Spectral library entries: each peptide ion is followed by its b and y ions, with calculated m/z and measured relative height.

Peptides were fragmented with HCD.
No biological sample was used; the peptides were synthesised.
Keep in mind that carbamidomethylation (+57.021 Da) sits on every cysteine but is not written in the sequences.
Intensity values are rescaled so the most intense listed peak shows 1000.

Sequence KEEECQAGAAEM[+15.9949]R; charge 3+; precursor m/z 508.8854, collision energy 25
175.119[410] y1
258.145[10] b2
261.621[140] y4++
297.139[80] y5++
322.154[80] y2
325.650[140] y6++
338.634[70] b5++
361.169[90] y7++
387.187[60] b3
402.663[160] b6++
438.182[160] b7++
451.197[290] y3
466.693[30] b8++
505.213[30] y9++
516.230[140] b4
522.234[530] y4
593.271[260] y5
650.293[1000] y6
676.261[160] b5
721.330[260] y7
804.319[350] b6
875.356[110] b7
932.378[100] b8
1003.415[60] b9

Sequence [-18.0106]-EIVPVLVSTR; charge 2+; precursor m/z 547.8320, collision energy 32
175.119[60] y1
225.123[20] b2
276.167[20] y2
324.192[40] b3
363.199[440] y3
386.240[1000] y7++
421.245[50] b4
435.774[30] y8++
462.267[330] y4
492.316[60] y9++
520.313[170] b5
575.351[810] y5
633.397[40] b6
674.420[160] y6
771.472[730] y7

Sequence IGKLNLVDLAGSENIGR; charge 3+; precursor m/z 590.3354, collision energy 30
171.113[20] b2
175.119[40] y1
232.140[90] y2
338.175[20] y6++
345.224[40] y3
366.685[10] y7++
369.747[10] b7++
402.204[30] y8++
427.261[110] b8++
458.746[10] y9++
459.267[150] y4
483.803[20] b9++
526.335[90] b5
588.310[140] y5
639.419[140] b6
675.342[190] y6
732.363[1000] y7
738.487[90] b7
803.401[440] y8
828.457[10] y16++
853.514[340] b8
916.485[50] y9
966.598[70] b9
1031.512[60] y10
1037.635[10] b10

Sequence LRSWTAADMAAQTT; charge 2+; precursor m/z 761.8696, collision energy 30
120.066[210] y1
221.113[560] y2
270.192[70] b2
349.172[170] y3
393.716[30] b7++
420.209[20] y4
451.230[320] b8++
516.750[310] b9++
552.269[400] b10++
587.787[140] b11++
622.286[30] y6
644.352[100] b5
651.817[70] b12++
702.340[190] b13++
715.389[170] b6
786.426[300] b7
901.453[950] b8
1032.493[520] b9
1103.530[790] b10
1174.567[1000] b11
1302.626[500] b12

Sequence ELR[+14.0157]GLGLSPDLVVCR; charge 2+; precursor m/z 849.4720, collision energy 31
175.119[250] y1
335.150[50] y2
413.251[130] b3
434.218[40] y3
526.790[90] b10++
583.332[110] b11++
646.370[940] y5
753.462[30] b7
784.951[1000] y14++
858.450[220] y7
945.482[150] y8
1052.573[810] b10
1058.566[30] y9
1115.588[230] y10
1264.726[100] b12
1285.693[240] y12
1363.794[50] b13
1523.825[50] b14

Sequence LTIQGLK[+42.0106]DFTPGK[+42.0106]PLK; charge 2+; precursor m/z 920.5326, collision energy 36
147.113[140] y1
215.139[250] b2
260.197[90] y2
328.223[10] b3
357.250[780] y3
513.303[40] b5
527.355[90] y4
584.377[60] y5
681.429[1000] y6
782.477[160] y7
929.545[130] y8
1044.572[200] y9
1214.678[140] y10
1327.762[30] y11
1384.783[120] y12

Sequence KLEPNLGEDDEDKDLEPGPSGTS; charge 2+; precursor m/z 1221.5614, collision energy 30
242.186[10] b2
371.229[120] b3
448.204[110] y5
505.225[50] y6
582.325[20] b5
602.278[1000] y7
695.409[50] b6
731.321[50] y8
881.473[20] b8
920.926[10] b16++
969.452[20] b17++
996.500[30] b9
997.963[20] b18++
1036.451[40] y20++
1087.527[30] y11
1090.005[20] b20++
1111.527[30] b10
1118.516[10] b21++
1169.040[40] b22++
1240.569[10] b11
1355.596[20] b12